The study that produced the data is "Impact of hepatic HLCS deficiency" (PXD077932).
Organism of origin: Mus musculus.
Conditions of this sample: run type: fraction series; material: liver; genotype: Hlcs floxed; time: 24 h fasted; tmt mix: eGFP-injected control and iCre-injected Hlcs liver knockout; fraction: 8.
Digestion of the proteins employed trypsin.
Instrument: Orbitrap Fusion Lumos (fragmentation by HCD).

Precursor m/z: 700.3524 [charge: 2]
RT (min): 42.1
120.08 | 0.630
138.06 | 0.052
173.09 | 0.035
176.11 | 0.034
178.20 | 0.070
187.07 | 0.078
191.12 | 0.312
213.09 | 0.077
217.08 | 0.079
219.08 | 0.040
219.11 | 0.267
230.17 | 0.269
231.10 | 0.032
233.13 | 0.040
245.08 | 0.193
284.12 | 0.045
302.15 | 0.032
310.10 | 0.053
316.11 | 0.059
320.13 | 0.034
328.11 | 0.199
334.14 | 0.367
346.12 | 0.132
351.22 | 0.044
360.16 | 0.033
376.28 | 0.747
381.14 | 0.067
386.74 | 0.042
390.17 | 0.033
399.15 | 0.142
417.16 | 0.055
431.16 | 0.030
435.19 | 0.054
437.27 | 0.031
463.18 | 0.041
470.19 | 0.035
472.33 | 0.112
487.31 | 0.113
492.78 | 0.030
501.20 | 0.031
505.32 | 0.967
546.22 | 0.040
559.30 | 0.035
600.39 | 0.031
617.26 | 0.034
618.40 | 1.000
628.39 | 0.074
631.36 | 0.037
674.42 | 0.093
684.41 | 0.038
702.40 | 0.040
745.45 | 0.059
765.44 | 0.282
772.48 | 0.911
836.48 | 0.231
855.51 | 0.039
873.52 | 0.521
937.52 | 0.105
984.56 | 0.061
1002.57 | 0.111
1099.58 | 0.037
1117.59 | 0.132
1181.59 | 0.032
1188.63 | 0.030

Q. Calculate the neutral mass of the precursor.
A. From (m/z − 1.00728) × 2 we get 1398.690 Da.

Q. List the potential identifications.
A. FADETAM[Oxidation]LEK[TMT6plex]
P(correct): 0.99

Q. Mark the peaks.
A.
618.40,y(3)
505.32,y(2)
772.48,y(5)-CH4SO
376.28,y(1)
120.08,immonium F
873.52,y(6)-CH4SO
334.14,b(3)
191.12,a(2)
765.44,y(4)
230.17,cleaved tag
219.11,b(2)
836.48,y(5)
328.11,DET-H2O internal
245.08,DE internal
1117.59,y(8)-CH4SO
346.12,DET internal
487.31,y(2)-H2O
1002.57,y(7)-CH4SO
937.52,y(6)
217.08,DE-CO internal
187.07,AD internal
213.09,ET-H2O internal
316.11,ADE internal
417.16,ADET internal
435.19,a(4)
463.18,b(4)
546.22,b(5)-H2O
219.08,AM[Oxidation] internal
173.09,TA internal
617.26,b(6)-H2O
320.13,TAM[Oxidation] internal
390.17,M[Oxidation]LE internal
231.10,ET internal
1181.59,y(8)
600.39,y(3)-H2O
1188.63,y(9)-CH4SO

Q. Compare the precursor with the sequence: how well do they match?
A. Expected m/z 700.3525; deviation -0.1 ppm.

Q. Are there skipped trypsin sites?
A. No site was missed.

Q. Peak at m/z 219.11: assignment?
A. The signal at m/z 219.11 is annotated b(2): the first 2 residues (FA), charge 1+.

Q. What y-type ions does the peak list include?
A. y1, y2, y3, y4, y5, y6 and y8.